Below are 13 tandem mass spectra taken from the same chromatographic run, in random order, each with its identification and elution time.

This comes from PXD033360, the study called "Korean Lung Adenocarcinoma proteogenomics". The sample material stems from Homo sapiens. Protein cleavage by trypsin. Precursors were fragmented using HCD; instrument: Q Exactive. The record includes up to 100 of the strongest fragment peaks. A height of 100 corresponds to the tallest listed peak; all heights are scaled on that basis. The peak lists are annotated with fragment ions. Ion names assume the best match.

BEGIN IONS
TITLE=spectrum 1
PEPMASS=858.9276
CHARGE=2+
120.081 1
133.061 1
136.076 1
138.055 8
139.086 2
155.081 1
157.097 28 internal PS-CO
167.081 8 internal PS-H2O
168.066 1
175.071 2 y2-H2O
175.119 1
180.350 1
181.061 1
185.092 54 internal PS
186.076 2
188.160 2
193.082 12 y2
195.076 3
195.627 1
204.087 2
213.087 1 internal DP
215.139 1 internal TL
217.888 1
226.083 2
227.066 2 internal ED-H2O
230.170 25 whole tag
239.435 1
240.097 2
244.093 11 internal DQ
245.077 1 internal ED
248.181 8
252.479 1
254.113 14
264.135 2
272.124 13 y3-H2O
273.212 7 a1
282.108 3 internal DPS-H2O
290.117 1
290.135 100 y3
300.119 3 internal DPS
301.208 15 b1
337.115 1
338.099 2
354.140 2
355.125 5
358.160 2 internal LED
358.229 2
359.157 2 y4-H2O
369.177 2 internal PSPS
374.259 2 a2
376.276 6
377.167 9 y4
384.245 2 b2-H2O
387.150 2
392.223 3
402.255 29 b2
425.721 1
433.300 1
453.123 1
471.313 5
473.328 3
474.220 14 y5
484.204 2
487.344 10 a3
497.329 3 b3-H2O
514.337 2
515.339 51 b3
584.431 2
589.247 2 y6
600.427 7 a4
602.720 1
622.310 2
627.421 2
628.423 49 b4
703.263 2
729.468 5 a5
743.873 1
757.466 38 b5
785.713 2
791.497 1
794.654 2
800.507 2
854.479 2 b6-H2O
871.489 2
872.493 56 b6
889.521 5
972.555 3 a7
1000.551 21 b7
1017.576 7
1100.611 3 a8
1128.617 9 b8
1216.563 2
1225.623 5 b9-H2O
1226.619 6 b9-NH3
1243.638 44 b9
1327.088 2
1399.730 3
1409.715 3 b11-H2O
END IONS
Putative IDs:
  [+229.1629]-ATLLEDQQDPSPSS | 99%
Elution time: 140.3 minutes

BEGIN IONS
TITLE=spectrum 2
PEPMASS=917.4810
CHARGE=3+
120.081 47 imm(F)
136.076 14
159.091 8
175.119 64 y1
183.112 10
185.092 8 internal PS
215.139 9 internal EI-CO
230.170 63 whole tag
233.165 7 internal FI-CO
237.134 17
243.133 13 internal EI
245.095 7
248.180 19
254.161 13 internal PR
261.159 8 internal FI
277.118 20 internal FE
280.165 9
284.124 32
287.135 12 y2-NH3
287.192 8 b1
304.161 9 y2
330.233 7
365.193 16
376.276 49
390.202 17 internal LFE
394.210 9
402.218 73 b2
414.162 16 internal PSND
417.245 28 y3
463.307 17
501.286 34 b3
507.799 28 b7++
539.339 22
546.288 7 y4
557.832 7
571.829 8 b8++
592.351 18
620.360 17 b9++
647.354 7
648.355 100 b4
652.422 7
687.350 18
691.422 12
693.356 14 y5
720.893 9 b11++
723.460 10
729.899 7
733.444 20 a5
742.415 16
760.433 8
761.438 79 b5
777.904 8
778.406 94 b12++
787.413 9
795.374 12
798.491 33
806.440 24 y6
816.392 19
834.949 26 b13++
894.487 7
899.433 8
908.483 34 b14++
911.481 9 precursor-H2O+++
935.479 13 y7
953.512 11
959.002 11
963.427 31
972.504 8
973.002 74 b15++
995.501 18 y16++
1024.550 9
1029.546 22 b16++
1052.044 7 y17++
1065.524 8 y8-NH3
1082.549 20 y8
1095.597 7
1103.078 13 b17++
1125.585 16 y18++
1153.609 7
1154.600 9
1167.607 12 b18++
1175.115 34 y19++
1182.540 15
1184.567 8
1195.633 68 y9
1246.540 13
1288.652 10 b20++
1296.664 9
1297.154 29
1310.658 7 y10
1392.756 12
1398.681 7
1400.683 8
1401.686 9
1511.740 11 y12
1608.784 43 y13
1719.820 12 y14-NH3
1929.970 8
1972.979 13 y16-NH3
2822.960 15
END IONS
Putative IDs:
  [+229.1629]-GDVFIPRQPSNDLFEIFEIER | 99%
Elution time: 174.1 minutes

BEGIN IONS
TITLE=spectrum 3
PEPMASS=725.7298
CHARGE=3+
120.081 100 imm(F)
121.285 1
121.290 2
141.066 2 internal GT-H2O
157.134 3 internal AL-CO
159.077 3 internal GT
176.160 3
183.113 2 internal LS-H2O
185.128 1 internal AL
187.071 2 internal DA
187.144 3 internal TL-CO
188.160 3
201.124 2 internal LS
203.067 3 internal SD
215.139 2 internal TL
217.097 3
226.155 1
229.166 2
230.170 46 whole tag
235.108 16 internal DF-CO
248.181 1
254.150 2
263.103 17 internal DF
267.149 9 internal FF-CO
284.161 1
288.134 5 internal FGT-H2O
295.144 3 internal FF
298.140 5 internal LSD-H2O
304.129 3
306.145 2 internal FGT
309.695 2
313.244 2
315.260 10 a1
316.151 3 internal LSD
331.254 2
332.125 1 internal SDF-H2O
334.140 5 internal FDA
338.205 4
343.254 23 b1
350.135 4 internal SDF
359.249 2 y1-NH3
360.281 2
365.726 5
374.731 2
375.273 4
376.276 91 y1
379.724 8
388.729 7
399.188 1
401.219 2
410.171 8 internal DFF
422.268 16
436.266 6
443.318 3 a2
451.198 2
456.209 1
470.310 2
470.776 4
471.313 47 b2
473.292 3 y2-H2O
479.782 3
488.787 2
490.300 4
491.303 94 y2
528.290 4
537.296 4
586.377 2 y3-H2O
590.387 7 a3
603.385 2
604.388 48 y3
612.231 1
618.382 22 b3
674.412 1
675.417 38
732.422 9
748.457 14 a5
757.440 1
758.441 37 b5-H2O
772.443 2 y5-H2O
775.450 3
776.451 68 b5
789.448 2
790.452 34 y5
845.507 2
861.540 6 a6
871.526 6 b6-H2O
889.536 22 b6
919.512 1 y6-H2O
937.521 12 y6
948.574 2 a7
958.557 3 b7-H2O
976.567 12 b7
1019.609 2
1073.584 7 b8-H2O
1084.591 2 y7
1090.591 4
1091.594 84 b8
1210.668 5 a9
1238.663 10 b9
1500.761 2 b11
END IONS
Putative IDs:
  [+229.1629]-IQFGTLSDFFDALDK[+229.1629] | 99%
Elution time: 180.5 minutes

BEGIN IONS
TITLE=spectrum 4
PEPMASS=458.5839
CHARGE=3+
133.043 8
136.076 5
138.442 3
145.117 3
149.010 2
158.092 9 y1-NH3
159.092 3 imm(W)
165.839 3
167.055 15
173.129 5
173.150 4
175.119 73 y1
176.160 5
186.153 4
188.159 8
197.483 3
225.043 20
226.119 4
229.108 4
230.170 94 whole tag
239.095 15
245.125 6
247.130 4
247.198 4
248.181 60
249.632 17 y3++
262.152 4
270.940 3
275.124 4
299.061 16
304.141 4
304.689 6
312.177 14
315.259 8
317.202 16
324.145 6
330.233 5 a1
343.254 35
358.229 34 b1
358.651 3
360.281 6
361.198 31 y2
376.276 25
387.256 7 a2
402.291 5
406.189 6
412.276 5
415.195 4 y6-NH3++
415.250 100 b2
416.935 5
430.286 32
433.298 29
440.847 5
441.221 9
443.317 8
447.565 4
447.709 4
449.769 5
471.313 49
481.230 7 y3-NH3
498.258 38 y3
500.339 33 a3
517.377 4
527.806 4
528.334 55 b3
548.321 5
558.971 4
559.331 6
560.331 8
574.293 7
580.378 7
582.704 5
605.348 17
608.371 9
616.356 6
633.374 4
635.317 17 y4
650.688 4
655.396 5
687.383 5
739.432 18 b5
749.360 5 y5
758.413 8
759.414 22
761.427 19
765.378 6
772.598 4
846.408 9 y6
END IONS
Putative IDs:
  [+229.1629]-QGLPNHHWR | 99%
Elution time: 78.3 minutes

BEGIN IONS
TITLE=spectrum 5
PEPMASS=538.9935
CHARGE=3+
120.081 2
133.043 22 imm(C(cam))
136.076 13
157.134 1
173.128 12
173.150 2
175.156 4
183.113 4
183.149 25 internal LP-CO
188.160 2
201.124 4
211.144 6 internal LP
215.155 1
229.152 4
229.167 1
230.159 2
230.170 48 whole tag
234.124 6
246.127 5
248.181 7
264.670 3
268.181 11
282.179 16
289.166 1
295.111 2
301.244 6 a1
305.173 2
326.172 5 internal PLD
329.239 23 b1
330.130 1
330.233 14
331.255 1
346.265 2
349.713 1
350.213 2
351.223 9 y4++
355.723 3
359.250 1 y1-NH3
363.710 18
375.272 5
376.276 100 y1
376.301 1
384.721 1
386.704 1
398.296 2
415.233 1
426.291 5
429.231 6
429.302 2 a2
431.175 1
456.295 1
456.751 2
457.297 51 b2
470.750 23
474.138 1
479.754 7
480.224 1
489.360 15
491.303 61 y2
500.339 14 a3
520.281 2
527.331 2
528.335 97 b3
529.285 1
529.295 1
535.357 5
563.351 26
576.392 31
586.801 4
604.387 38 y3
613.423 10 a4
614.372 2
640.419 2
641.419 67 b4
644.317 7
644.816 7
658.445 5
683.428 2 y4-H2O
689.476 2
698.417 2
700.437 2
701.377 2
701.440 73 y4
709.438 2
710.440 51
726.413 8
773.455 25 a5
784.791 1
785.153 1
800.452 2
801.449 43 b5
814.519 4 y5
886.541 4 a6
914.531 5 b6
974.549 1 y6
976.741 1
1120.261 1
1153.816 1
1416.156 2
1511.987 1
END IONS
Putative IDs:
  [+229.1629]-VQALC[+57.0215]LPLDK[+229.1629] | 99%
Elution time: 159.1 minutes

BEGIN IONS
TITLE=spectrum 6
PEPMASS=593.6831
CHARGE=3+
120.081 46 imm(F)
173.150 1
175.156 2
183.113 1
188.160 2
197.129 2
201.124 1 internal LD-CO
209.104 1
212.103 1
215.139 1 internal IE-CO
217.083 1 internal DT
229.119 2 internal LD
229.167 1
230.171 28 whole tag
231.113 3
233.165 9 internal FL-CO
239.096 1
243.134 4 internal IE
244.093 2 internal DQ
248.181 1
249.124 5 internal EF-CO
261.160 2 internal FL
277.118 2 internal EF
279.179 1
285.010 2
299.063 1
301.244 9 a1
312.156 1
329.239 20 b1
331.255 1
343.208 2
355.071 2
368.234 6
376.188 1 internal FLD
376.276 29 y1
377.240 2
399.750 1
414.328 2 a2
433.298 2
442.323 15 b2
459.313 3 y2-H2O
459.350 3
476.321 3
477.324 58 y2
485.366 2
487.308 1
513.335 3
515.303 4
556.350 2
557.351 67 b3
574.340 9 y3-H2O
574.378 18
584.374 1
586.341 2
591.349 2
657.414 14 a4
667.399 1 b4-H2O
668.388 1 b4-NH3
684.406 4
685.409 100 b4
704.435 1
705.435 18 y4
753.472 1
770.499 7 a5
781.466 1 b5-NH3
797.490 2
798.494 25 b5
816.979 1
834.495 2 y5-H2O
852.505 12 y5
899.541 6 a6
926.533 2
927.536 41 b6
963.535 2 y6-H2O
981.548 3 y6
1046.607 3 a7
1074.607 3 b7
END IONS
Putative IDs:
  [+229.1629]-VLDQIEFLDTK[+229.1629] | 99%
Elution time: 169.3 minutes

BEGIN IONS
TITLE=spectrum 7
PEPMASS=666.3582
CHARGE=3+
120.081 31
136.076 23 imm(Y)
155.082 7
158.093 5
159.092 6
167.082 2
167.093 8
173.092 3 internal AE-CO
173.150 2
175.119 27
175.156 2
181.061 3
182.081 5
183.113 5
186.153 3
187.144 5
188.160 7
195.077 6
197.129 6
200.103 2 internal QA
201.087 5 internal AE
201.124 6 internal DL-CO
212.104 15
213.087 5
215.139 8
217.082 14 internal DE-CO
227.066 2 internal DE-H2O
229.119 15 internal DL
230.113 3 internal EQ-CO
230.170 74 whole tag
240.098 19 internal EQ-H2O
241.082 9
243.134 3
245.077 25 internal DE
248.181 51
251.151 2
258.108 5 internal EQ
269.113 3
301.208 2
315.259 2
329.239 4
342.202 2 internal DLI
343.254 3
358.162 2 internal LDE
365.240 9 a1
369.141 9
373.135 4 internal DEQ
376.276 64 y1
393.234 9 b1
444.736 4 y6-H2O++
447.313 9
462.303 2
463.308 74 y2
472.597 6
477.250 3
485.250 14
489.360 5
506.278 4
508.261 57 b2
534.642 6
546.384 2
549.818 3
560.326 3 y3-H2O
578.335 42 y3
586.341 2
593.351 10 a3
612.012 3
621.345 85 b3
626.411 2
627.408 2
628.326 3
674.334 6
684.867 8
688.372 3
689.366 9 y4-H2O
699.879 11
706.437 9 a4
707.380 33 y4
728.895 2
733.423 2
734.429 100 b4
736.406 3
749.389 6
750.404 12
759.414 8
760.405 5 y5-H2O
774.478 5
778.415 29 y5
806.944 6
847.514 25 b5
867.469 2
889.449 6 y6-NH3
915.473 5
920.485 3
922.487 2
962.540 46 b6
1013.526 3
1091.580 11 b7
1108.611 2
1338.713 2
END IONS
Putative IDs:
  [+229.1629]-YDLILDEQAEDSK[+229.1629] | 90%
Elution time: 157.1 minutes

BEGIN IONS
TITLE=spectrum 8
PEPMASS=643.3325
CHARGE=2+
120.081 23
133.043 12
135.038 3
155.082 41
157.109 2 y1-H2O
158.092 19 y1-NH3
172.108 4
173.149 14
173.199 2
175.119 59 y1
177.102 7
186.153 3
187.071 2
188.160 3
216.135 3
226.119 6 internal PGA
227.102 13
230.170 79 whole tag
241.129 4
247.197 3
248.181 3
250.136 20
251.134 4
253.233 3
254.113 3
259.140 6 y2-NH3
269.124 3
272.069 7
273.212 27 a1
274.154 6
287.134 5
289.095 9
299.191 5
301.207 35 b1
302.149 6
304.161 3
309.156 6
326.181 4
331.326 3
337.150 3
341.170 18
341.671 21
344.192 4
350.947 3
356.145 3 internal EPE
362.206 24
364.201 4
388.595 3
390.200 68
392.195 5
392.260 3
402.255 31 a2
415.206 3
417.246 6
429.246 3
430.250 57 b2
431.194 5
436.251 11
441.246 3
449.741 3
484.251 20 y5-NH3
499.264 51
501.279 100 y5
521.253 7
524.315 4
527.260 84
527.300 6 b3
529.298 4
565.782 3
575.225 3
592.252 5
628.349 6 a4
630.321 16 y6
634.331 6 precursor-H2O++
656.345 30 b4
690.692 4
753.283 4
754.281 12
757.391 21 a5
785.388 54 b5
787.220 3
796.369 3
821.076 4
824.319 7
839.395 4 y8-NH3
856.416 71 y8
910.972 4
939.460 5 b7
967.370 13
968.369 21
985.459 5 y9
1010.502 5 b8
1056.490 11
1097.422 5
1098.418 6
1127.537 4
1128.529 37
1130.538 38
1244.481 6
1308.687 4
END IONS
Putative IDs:
  [+229.1629]-AEPEEPGATR | 99%
Elution time: 80.8 minutes

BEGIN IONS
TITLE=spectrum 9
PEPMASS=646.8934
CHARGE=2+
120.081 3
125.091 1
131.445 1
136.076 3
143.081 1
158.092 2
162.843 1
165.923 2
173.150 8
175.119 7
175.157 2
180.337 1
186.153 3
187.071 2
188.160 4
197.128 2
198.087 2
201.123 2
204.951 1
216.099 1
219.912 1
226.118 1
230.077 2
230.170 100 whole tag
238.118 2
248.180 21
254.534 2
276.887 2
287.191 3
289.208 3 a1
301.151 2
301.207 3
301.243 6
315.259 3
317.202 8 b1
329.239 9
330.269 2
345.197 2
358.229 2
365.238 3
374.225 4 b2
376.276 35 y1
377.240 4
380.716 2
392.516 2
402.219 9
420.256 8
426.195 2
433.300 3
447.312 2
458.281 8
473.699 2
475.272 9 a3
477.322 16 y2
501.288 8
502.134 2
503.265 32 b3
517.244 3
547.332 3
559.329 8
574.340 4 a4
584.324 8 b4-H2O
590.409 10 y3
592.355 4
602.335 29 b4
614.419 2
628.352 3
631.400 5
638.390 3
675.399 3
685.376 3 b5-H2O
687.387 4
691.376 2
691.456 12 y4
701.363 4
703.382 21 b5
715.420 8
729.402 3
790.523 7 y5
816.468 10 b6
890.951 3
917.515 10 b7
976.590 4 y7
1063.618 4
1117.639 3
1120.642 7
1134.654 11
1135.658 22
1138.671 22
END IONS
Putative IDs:
  [+229.1629]-SGEVTLTK[+229.1629] | 99%
Elution time: 113.0 minutes

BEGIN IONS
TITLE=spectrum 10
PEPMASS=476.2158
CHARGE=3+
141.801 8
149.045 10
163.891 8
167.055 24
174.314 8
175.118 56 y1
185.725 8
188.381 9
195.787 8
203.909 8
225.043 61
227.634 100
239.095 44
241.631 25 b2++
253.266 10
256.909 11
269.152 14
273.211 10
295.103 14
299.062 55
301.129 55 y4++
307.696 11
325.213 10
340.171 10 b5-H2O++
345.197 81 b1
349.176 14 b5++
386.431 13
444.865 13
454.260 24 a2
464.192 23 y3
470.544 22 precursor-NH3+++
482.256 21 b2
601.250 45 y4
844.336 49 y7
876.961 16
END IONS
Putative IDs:
  [+229.1629]-DHTGGEHC[+57.0215]ER | 99%
Elution time: 44.1 minutes

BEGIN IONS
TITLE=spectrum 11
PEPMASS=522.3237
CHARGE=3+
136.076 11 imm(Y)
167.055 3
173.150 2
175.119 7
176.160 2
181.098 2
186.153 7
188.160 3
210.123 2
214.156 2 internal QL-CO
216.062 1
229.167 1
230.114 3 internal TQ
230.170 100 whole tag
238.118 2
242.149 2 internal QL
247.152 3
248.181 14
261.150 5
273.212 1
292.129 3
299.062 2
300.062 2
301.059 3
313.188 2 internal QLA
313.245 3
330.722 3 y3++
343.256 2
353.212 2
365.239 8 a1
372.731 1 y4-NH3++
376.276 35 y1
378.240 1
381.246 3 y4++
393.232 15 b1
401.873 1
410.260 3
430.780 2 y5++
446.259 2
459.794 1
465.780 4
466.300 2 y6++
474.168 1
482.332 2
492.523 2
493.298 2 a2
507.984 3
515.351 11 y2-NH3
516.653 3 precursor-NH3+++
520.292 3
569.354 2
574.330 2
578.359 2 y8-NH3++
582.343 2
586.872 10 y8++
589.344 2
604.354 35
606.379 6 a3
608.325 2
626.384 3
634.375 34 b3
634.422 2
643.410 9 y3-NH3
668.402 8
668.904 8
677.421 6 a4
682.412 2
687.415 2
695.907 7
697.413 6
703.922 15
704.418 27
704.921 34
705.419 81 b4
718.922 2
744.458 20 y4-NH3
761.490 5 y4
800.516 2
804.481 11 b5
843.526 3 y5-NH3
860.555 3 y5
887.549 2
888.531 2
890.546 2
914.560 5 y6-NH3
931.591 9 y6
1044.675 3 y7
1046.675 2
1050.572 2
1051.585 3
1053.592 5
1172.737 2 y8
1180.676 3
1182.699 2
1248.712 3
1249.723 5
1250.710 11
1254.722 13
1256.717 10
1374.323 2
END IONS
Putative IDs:
  [+229.1629]-YQLAVTQRK[+229.1629] | 99%
Elution time: 106.4 minutes

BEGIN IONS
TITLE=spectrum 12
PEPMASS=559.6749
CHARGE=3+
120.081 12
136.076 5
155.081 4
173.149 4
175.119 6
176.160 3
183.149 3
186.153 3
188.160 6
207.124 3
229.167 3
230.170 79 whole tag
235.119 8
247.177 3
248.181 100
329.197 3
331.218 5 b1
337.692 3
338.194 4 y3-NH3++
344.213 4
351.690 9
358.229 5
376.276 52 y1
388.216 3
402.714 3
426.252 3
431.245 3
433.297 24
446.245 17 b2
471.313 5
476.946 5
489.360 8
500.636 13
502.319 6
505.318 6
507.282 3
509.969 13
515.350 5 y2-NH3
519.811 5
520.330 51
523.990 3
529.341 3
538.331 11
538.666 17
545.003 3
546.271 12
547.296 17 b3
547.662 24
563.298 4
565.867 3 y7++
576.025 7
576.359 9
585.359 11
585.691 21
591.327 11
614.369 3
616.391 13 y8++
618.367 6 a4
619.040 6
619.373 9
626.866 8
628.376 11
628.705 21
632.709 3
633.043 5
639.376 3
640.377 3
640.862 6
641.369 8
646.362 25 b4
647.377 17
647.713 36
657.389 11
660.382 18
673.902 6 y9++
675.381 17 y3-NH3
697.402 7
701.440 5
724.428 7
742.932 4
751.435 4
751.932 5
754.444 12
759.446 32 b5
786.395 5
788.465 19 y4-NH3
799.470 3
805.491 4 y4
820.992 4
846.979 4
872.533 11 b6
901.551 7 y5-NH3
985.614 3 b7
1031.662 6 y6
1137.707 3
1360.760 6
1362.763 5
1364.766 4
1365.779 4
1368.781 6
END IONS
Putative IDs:
  [+229.1629]-TDTVLILC[+57.0215]RK[+229.1629] | 99%
Elution time: 134.2 minutes

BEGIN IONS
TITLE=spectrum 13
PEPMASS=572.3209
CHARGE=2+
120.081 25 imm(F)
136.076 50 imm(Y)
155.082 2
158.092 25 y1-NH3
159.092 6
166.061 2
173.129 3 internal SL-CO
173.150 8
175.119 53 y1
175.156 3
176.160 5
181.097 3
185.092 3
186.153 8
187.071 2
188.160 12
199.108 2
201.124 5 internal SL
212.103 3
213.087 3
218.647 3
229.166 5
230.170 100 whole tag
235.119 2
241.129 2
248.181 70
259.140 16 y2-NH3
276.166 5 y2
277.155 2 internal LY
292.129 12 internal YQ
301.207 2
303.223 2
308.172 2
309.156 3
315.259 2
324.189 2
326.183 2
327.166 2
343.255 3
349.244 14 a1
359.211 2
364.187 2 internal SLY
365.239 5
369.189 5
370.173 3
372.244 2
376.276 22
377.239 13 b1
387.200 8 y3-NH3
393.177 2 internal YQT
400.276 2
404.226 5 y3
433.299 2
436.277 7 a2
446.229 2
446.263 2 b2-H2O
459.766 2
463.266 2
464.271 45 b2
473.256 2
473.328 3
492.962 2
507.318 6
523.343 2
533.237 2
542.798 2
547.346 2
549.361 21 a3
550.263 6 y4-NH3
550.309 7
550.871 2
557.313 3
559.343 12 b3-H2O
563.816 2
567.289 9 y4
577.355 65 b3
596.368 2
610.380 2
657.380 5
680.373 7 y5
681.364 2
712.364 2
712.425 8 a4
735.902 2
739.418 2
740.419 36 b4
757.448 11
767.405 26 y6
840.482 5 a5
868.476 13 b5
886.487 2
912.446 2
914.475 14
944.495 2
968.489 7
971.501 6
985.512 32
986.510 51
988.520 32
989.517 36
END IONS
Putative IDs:
  [+229.1629]-FSLYQTR | 99%
Elution time: 133.6 minutes